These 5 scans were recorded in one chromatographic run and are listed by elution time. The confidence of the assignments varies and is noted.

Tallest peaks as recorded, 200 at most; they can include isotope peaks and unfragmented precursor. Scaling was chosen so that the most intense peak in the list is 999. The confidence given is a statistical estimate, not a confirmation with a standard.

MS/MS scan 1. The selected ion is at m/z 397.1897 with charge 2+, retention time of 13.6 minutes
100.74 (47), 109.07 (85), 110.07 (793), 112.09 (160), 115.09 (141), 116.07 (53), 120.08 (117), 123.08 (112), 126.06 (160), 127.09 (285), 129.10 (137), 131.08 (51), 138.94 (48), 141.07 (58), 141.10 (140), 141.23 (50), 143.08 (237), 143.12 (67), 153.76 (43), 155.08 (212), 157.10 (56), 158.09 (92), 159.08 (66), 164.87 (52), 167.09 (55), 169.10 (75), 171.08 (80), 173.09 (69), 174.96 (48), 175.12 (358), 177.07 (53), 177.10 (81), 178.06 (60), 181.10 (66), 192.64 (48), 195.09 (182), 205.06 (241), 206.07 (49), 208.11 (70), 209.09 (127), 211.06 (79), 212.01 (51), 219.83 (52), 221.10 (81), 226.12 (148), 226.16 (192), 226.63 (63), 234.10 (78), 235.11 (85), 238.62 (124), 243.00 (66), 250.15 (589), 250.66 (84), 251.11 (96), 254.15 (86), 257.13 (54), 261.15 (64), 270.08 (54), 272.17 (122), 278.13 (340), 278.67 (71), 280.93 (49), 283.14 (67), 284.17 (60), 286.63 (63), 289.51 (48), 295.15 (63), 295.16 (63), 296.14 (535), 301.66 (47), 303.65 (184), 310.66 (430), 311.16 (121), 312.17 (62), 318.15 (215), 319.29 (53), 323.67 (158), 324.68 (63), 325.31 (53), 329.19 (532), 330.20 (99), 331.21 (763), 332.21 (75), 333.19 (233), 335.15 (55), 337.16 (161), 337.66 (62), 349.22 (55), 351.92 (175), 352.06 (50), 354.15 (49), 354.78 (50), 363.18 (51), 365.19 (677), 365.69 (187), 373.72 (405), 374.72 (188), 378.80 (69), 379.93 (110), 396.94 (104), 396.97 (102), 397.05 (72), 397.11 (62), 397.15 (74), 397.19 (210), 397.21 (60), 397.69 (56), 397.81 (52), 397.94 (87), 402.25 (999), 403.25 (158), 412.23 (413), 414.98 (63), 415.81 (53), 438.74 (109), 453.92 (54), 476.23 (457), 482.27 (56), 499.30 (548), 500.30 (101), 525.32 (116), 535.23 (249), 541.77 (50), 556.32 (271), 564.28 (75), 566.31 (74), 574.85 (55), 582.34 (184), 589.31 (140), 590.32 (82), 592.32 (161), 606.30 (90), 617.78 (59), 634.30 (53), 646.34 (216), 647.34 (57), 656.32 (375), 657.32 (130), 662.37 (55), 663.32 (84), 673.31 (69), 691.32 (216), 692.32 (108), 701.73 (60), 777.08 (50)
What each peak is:
ion	m/z
immonium R-NH3	112.09
b2-CH4SO	141.07
y1-NH3	158.09
y1	175.12
a2	177.07
b2	205.06
b2 iso1	206.07
y4++	238.62
b3-CH4SO	254.15
y2	272.17
y5++	295.16
b3	318.15
y6++	323.67
y3	329.19
y3 iso1	330.20
precursor-CH4SO++	365.19
precursor-CH4SO++ iso1	365.69
precursor++	397.19
precursor++ iso1	397.69
y4-CH4SO	412.23
y4	476.23
y5-CH4SO	525.32
y6-CH4SO	582.34
y5	589.31
y5 iso1	590.32
y6	646.34
y6 iso1	647.34
Rank 1: M(ox)GLM(ox)GPR
Confidence: 90%
Molecular formula: C31H56N10O10S2
Error: +3.3 ppm
Bond coverage: 6 of 6
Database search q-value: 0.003
Residues whose order the peaks leave open: none

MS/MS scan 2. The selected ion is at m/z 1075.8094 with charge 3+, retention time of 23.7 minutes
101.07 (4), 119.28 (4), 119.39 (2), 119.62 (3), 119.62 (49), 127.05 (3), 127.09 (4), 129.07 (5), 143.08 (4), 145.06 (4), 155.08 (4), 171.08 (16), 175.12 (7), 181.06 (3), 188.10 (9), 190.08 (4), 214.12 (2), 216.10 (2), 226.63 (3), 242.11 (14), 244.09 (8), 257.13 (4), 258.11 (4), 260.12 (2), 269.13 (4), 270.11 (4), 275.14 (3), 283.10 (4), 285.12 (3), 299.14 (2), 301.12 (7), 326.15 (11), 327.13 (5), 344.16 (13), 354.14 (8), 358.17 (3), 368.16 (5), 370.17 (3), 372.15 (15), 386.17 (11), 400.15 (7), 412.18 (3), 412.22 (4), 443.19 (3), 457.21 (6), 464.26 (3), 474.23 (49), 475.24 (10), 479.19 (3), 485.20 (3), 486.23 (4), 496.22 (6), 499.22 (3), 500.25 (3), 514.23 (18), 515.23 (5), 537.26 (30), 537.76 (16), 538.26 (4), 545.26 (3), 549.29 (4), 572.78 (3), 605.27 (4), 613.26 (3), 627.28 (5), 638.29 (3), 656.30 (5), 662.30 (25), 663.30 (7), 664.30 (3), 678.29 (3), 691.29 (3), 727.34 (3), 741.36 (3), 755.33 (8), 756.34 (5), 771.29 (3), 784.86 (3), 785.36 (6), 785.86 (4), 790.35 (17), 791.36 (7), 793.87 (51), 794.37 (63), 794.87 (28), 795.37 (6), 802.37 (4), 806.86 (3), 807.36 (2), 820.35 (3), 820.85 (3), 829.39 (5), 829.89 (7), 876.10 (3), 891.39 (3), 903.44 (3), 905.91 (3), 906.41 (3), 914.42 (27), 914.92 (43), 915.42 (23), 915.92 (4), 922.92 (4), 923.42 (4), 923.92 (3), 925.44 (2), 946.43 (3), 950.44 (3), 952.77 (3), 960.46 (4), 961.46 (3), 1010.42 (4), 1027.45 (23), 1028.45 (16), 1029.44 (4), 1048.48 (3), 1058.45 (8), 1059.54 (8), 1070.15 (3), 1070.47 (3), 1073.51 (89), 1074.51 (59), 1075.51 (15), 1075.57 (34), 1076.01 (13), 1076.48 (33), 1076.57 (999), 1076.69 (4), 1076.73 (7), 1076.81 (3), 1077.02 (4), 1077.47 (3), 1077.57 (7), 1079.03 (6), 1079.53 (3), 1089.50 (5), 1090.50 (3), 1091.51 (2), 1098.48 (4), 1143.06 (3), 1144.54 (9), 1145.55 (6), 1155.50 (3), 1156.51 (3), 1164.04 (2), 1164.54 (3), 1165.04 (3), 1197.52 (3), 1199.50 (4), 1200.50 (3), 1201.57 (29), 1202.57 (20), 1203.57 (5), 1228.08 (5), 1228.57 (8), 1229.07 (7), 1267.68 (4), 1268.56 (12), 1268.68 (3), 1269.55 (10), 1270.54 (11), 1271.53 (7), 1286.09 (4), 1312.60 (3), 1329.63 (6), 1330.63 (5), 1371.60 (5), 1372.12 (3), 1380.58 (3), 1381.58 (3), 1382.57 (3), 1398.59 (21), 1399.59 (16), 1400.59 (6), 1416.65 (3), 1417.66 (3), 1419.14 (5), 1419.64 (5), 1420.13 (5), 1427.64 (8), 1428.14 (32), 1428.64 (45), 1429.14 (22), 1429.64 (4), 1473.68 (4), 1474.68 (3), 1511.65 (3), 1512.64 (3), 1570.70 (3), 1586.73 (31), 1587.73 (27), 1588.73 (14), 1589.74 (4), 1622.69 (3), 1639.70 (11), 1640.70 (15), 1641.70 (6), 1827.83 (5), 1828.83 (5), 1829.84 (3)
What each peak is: no ion series assigned
Rank 1: no reliable match

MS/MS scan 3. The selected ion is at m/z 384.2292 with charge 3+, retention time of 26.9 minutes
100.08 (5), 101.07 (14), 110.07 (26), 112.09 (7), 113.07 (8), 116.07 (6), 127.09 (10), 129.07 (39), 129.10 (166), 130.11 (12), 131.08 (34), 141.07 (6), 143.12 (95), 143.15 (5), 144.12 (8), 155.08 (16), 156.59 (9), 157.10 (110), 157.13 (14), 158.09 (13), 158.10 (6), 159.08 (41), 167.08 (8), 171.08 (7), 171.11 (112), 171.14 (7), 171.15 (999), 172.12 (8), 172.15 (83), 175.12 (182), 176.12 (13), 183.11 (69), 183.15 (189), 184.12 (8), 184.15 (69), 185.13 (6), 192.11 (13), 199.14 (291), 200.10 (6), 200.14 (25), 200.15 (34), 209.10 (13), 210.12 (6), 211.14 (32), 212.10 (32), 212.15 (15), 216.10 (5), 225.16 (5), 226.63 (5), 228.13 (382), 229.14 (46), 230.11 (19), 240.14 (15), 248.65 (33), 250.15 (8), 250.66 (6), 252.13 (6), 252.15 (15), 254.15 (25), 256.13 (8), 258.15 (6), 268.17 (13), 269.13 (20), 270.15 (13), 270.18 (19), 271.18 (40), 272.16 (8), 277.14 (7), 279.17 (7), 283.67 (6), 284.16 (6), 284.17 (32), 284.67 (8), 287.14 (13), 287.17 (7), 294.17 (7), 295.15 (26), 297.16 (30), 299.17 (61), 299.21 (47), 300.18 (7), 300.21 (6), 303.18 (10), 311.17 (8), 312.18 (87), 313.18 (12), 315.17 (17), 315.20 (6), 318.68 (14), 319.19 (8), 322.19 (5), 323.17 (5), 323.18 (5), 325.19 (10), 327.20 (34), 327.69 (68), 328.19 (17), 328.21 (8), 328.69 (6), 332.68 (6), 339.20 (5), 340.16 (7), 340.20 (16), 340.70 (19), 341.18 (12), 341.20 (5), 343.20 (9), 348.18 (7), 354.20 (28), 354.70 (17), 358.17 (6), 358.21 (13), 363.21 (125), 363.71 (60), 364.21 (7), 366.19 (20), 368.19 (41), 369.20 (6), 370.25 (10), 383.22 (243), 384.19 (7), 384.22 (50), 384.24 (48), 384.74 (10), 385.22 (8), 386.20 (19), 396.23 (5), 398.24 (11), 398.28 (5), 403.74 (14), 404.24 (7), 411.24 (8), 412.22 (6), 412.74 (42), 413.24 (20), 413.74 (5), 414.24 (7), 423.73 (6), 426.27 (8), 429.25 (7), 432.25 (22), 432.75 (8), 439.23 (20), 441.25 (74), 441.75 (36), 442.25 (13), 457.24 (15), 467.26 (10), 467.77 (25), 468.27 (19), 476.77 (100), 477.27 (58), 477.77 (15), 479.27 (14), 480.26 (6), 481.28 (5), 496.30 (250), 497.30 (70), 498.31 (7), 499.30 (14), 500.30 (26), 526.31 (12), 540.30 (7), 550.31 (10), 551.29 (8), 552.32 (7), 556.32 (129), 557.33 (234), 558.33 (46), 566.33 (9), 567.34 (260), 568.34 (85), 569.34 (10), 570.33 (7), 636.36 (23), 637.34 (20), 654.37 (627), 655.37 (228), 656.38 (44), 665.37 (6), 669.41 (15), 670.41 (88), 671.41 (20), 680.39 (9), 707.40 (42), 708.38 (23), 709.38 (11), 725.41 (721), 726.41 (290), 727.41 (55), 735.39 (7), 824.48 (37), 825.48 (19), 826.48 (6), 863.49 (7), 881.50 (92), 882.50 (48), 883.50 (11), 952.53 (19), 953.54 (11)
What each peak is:
ion	m/z
internal-AG-CO	101.07
immonium H	110.07
immonium R-NH3	112.09
internal-AG	129.07
internal-GV-CO	129.10
internal-GV-CO iso1	130.11
internal-AS-CO	131.08
internal-AS-H2O	141.07
internal-VA-CO	143.12
internal-VA-CO iso1	144.12
y2++	156.59
internal-GV	157.10
internal-AL-CO	157.13
y1-NH3	158.09
internal-GV iso1	158.10
internal-AS	159.08
internal-VA	171.11
a2	171.15
internal-VA iso1	172.12
a2 iso1	172.15
y1	175.12
y1 iso1	176.12
internal-AL	185.13
y3++	192.11
b2	199.14
b2 iso1	200.15
internal-AH	209.10
internal-ASA-H2O	212.10
internal-VAG	228.13
internal-VAG iso1	229.14
internal-ASA	230.11
internal-VAS-H2O	240.14
y4++	248.65
internal-SAL-H2O	254.15
internal-VAS	258.15
b3	270.18
internal-SAL	272.16
y5++	284.17
y5++ iso1	284.67
y2-H2O	294.17
y2-NH3	295.15
internal-AGVA	299.17
a4	299.21
internal-AGVA iso1	300.18
a4 iso1	300.21
y2	312.18
y2 iso1	313.18
internal-GVAS	315.17
y6-H2O++	318.68
y6-H2O++ iso1	319.19
internal-LAH	322.19
b4	327.20
y6++	327.69
y6++ iso1	328.19
b4 iso1	328.21
y6++ iso2	328.69
internal-ASAL	343.20
y7-H2O++	354.20
y7-H2O++ iso1	354.70
y7++	363.21
y7++ iso1	363.71
y7++ iso2	364.21
y3-NH3	366.19
a5	398.28
y8-H2O++	403.74
y8-H2O++ iso1	404.24
y8++	412.74
y8++ iso1	413.24
y8++ iso2	413.74
b5	426.27
y9-H2O++	432.25
y9-H2O++ iso1	432.75
y9++	441.25
y9++ iso1	441.75
y9++ iso2	442.25
y10-H2O++	467.77
y10-H2O++ iso1	468.27
y10++	476.77
y10++ iso1	477.27
y10++ iso2	477.77
y4-NH3	479.27
y4	496.30
y4 iso1	497.30
y4 iso2	498.31
y11++	526.31
y5-NH3	550.31
b7-H2O	566.33
y5	567.34
y5 iso1	568.34
y5 iso2	569.34
y6-H2O	636.36
y6-NH3	637.34
y6	654.37
y6 iso1	655.37
y6 iso2	656.38
y7-H2O	707.40
y7-NH3	708.38
y7-NH3 iso1	709.38
y7	725.41
y7 iso1	726.41
y7 iso2	727.41
y8	824.48
y8 iso1	825.48
y8 iso2	826.48
y9-H2O	863.49
y9	881.50
y9 iso1	882.50
y9 iso2	883.50
y10	952.53
y10 iso1	953.54
Rank 1: VVAGVASALAHR
Confidence: 99%
Molecular formula: C50H87N17O14
Error: +3.4 ppm
Bond coverage: 11 of 11
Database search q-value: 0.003
Residues whose order the peaks leave open: none

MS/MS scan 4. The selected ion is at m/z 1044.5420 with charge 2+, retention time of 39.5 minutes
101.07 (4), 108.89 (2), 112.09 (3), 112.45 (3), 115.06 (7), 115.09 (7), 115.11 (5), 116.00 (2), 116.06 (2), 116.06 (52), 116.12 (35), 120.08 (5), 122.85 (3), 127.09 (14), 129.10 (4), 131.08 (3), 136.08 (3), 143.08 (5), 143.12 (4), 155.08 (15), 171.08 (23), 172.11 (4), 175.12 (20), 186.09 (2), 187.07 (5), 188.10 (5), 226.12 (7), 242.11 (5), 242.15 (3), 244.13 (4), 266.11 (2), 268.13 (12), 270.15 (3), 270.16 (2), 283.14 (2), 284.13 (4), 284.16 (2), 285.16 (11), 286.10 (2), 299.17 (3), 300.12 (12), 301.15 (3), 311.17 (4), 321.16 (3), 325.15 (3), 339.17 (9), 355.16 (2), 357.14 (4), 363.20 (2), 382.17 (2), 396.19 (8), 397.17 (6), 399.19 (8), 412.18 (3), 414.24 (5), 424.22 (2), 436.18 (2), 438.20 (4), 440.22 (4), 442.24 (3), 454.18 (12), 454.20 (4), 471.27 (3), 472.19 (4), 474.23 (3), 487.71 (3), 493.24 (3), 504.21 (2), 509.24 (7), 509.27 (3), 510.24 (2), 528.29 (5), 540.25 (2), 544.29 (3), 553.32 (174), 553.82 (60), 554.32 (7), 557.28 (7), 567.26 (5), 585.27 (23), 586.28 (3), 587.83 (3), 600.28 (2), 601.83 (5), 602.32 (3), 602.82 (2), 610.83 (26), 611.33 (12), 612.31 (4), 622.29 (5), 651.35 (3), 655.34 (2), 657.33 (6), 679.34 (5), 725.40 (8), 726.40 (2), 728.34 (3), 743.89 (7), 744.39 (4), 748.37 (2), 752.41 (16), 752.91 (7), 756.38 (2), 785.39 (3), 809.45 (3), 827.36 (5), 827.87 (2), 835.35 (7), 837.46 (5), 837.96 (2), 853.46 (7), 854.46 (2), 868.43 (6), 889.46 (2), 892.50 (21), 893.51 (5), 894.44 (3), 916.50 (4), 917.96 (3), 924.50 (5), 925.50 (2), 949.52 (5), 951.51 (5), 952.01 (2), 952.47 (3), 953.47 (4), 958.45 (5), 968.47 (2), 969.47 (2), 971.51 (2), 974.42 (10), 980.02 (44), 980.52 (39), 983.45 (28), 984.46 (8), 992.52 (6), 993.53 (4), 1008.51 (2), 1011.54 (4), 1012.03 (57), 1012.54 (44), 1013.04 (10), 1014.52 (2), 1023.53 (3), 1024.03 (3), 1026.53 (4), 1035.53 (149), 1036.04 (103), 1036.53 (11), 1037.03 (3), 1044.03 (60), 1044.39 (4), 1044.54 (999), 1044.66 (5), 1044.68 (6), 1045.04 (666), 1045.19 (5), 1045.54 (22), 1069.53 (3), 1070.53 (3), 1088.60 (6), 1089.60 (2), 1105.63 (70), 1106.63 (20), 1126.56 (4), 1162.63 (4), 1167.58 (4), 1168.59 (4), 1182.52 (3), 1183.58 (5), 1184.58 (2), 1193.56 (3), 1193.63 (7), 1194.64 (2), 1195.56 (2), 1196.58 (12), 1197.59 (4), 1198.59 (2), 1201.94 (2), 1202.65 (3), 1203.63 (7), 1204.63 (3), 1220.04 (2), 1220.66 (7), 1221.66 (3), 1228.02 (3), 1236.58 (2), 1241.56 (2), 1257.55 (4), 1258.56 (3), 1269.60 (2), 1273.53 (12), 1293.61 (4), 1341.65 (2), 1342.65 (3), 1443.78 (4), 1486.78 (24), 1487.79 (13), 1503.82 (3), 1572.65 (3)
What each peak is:
ion	m/z
immonium R-NH3	112.09
internal-GP-CO	127.09
internal-P(ox)G-CO	143.08
internal-GP	155.08
internal-P(ox)G	171.08
y1	175.12
b2	187.07
internal-GPA	226.12
b3-H2O	266.11
internal-GPAG	283.14
b3	284.13
internal-GLP(ox)	284.16
internal-P(ox)GID	399.19
internal-IDGR	442.24
b5-H2O	454.18
y5	471.27
b5	472.19
y6	528.29
y12++	553.32
y12++ iso1	553.82
y12++ iso2	554.32
a6	557.28
b6-H2O	567.26
b6	585.27
b6 iso1	586.28
y13-H2O++	601.83
y13++	610.83
y13++ iso1	611.33
internal-P(ox)GIDGR	612.31
y16-NH3++	743.89
y16-NH3++ iso1	744.39
y16++	752.41
y16++ iso1	752.91
y18++	837.46
y18++ iso1	837.96
b9	868.43
y10	892.50
y10 iso1	893.51
y20++	951.51
y20++ iso1	952.01
y21-NH3++	971.51
y21++	980.02
y21++ iso1	980.52
b10	983.45
b10 iso1	984.46
precursor-H2O++	1035.53
precursor-H2O++ iso1	1036.04
precursor-H2O++ iso2	1036.53
precursor-H2O++ iso3	1037.03
precursor++	1044.54
precursor++ iso1	1045.04
precursor++ iso2	1045.54
y12-NH3	1088.60
y12-NH3 iso1	1089.60
y12	1105.63
y12 iso1	1106.63
a12	1168.59
b12	1196.58
b12 iso1	1197.59
b12 iso2	1198.59
y13-H2O	1202.65
y13-NH3	1203.63
y13-NH3 iso1	1204.63
y13	1220.66
y13 iso1	1221.66
y16-NH3	1486.78
y16-NH3 iso1	1487.79
y16	1503.82
Rank 1: EGPMGLP(ox)GIDGRPGPIGPAGAR
Confidence: 99%
Molecular formula: C89H146N28O28S
Error: +5.4 ppm
Bond coverage: 12 of 21
Residues whose order the peaks leave open: P7-I9, G11-R12, P13-I16, P18-A21

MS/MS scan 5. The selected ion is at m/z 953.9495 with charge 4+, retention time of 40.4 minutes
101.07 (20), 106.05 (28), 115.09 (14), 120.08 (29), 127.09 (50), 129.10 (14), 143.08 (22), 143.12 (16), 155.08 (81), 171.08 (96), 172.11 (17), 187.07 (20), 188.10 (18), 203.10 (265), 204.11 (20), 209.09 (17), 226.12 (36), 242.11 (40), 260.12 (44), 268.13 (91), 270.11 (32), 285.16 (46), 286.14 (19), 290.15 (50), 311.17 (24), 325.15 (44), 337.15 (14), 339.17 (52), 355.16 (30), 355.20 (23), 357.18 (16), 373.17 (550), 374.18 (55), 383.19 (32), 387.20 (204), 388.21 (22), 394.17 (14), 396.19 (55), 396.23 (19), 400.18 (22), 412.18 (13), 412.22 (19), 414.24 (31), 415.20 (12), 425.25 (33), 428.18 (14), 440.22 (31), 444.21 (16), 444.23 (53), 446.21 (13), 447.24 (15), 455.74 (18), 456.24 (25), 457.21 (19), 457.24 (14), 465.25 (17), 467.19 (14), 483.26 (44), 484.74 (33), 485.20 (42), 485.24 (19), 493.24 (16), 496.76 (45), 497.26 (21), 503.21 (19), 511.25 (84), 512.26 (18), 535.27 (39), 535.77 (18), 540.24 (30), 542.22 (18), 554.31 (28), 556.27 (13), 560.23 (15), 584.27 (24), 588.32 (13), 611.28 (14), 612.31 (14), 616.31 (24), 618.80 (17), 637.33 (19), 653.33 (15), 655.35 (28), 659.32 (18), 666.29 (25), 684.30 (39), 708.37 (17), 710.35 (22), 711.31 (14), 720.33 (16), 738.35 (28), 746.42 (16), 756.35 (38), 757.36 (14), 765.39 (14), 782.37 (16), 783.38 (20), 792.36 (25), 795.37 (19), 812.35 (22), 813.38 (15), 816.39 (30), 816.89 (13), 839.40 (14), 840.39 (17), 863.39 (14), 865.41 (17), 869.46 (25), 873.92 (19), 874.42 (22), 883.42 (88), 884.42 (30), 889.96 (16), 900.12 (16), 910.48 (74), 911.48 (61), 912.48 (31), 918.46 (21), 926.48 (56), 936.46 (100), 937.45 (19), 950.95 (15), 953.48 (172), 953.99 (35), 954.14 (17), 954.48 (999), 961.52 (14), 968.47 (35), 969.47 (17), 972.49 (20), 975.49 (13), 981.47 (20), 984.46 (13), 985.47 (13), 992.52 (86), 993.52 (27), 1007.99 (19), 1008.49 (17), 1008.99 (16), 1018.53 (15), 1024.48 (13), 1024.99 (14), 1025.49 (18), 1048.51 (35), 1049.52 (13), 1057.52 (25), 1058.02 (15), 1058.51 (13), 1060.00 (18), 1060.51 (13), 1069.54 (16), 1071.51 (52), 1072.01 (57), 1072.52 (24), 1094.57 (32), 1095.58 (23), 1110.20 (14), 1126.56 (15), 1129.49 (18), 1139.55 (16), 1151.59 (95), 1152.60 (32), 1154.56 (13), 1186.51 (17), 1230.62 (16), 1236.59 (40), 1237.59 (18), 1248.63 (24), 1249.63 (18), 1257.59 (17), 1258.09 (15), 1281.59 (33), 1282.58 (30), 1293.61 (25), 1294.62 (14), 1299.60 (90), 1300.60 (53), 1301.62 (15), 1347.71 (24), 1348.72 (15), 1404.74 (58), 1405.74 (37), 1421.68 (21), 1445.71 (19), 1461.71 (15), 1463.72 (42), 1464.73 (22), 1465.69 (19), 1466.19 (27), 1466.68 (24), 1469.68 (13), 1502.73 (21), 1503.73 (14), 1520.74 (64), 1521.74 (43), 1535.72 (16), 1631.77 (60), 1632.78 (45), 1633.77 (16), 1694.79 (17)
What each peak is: no ion series assigned
Rank 1: none found

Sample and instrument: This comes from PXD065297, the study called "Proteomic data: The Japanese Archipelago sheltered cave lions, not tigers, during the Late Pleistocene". The sample: organism: Panthera leo; material: bone; setting: modern museum specimen; extract: ammonium bicarbonate extraction, trypsin digestion. The digesting enzyme was trypsin. Spectra were recorded on Orbitrap Exploris 480 using HCD fragmentation.